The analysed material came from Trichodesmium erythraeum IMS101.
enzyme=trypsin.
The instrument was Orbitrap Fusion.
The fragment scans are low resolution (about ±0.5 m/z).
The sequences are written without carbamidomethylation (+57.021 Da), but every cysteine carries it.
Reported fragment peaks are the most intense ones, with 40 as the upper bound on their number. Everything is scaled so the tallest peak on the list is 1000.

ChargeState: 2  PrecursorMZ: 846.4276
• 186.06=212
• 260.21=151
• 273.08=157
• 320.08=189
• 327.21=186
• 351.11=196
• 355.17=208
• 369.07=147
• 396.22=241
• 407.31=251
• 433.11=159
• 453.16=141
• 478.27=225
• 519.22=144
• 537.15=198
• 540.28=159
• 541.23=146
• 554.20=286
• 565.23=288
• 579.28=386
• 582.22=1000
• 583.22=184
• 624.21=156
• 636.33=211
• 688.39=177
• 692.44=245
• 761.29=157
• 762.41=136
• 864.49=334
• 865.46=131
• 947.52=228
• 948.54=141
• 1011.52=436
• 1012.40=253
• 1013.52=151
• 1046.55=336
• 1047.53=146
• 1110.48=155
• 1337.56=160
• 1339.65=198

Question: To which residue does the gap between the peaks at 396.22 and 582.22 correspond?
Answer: The spacing comes out at 186.00. That corresponds to tryptophan (W), residue mass 186.08.

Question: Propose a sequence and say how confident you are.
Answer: (-17.03)-QVANWVM(+15.99)GDITAFLK 99%

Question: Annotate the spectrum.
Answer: {"b5": 582.22, "y9": 1011.52, "y5": 579.28, "y8": 864.49, "b5-17": 565.23, "a5": 554.20, "y9 isotope": 1012.40, "y3": 407.31, "y6": 692.44, "b4": 396.22, "y4": 478.27, "b5 isotope": 583.22, "y10": 1110.48, "y2": 260.21, "y8 isotope": 865.46}